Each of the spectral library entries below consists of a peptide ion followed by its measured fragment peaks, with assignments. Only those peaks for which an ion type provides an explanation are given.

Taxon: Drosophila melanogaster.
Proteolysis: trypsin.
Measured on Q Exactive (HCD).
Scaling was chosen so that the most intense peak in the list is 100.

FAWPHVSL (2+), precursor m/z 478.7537
```text
110.071 Th, 17 immonium H
120.081 Th, 100 immonium F
132.102 Th, 4 y(1)
159.091 Th, 35 immonium W
187.108 Th, 1 int VS
191.118 Th, 26 a(2)
201.123 Th, 2 y(2)-H2O
207.125 Th, 4 int PH-CO
209.139 Th, 11 int HV-CO
219.112 Th, 8 b(2)
219.134 Th, 4 y(2)
230.128 Th, 2 int AW-CO
235.119 Th, 35 int PH
237.134 Th, 16 int HV
258.123 Th, 3 int AW
306.156 Th, 2 int HVS-H2O
320.155 Th, 1 b(5)++
324.168 Th, 2 int HVS
334.187 Th, 9 int PHV
421.198 Th, 5 int WPH
437.250 Th, 1 y(4)-H2O
455.260 Th, 10 y(4)
492.232 Th, 2 int AWPH
520.266 Th, 2 int WPHV
534.303 Th, 1 y(5)-H2O
552.313 Th, 16 y(5)
738.395 Th, 3 y(6)
809.431 Th, 1 y(7)
```
Probability: 99%

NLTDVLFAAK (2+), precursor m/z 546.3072
```text
120.081 Th, 77 immonium F
129.102 Th, 26 y(1)-H2O
130.086 Th, 10 y(1)-NH3
147.113 Th, 15 y(1)
185.165 Th, 3 int VL-CO
187.108 Th, 3 int DV-CO
187.144 Th, 6 int LT-CO
197.128 Th, 8 int LT-H2O
199.072 Th, 2 int TD-H2O
200.139 Th, 100 a(2)
201.123 Th, 7 y(2)-NH3
211.107 Th, 6 b(2)-NH3
213.160 Th, 3 int VL
215.103 Th, 4 int DV
215.139 Th, 22 int LT
217.081 Th, 6 int TD
218.150 Th, 12 y(2)
219.112 Th, 3 int FA
228.134 Th, 18 b(2)
233.164 Th, 4 int LF-CO
261.160 Th, 4 int LF
289.187 Th, 18 y(3)
298.138 Th, 2 int TDV-H2O
312.155 Th, 2 b(3)-NH3
316.150 Th, 16 int TDV
328.186 Th, 5 int DVL
329.184 Th, 3 b(3)
332.197 Th, 3 int LFA
429.233 Th, 5 int LTDV
436.256 Th, 19 y(4)
549.341 Th, 13 y(5)
648.412 Th, 8 y(6)
745.422 Th, 5 y(7)-H2O
746.409 Th, 2 y(7)-NH3
763.437 Th, 13 y(7)
864.482 Th, 28 y(8)
```
Probability: 99%

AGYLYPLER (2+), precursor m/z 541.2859
```text
101.071 Th, 4 a(2)
102.055 Th, 2 immonium E
112.087 Th, 3 immonium R-NH3
129.066 Th, 2 b(2)
136.076 Th, 100 immonium Y
158.092 Th, 1 y(1)-NH3
175.119 Th, 26 y(1)
183.149 Th, 3 int PL-CO
211.144 Th, 4 int PL
249.159 Th, 10 int YL-CO
257.652 Th, 1 y(4)++
264.134 Th, 1 a(3)
277.155 Th, 4 int YL
287.135 Th, 3 y(2)-NH3
292.129 Th, 25 b(3)
304.162 Th, 4 y(2)
340.186 Th, 3 int PLE
377.220 Th, 3 a(4)
405.211 Th, 3 b(4)
417.246 Th, 3 y(3)
497.270 Th, 7 y(4)-NH3
514.298 Th, 49 y(4)
660.333 Th, 4 y(5)-NH3
677.361 Th, 40 y(5)
790.444 Th, 21 y(6)
953.515 Th, 2 y(7)
```
Probability: 99%

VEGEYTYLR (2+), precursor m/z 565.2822
```text
102.055 Th, 27 immonium E
112.087 Th, 2 immonium R-NH3
136.076 Th, 70 immonium Y
158.092 Th, 5 y(1)-NH3
159.078 Th, 7 int EG-CO
169.060 Th, 4 int EG-H2O
175.119 Th, 38 y(1)
187.071 Th, 9 int EG
201.123 Th, 87 a(2)
229.118 Th, 35 b(2)
237.123 Th, 5 int YT-CO
247.108 Th, 5 int YT-H2O
249.159 Th, 5 int YL-CO
258.144 Th, 3 a(3)
265.117 Th, 11 int YT
271.175 Th, 6 y(2)-NH3
277.155 Th, 5 int YL
286.139 Th, 9 b(3)
288.202 Th, 9 y(2)
293.113 Th, 5 int EY
350.135 Th, 6 int GEY
434.241 Th, 6 y(3)-NH3
451.181 Th, 3 int GEYT
451.267 Th, 10 y(3)
535.288 Th, 4 y(4)-NH3
552.314 Th, 20 y(4)
698.351 Th, 2 y(5)-NH3
715.377 Th, 35 y(5)
844.417 Th, 8 y(6)
883.422 Th, 4 y(7)-H2O
901.440 Th, 100 y(7)
1012.467 Th, 6 y(8)-H2O
1013.455 Th, 4 y(8)-NH3
1030.483 Th, 31 y(8)
```
Probability: 99%